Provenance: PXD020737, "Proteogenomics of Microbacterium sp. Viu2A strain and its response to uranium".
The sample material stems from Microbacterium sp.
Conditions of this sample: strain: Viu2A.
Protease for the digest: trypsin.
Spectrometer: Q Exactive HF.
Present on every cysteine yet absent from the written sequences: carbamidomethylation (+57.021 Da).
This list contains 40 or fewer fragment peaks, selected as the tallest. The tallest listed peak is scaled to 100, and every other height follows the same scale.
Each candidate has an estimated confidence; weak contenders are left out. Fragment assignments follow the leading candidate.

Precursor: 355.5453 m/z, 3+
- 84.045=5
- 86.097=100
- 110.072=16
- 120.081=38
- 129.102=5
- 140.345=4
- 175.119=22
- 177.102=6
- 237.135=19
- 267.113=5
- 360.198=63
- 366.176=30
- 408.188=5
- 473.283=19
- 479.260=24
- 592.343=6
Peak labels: y1 +R at 175.119; y3 +GQ at 360.198; y4 +I at 473.283; b2 +VH at 237.135; b3 +E at 366.176; b4 +L at 479.260; b5 +L at 592.343; imm(E-H2O) at 84.045; imm(L/I) at 86.097; imm(H) at 110.072
Top candidate: VHELLIGQR
Posterior probability: 0.99
Runners-up: -
PTMs: none; Elemental formula: C47H81N15O13; Theoretical neutral mass: 1063.6138 Da; Mass error: +0.2 ppm; Cleavages seen: 6 of 8; Precursor neutral mass: 1063.614 Da; Stretches of unproven order: V1-H2, G7-Q8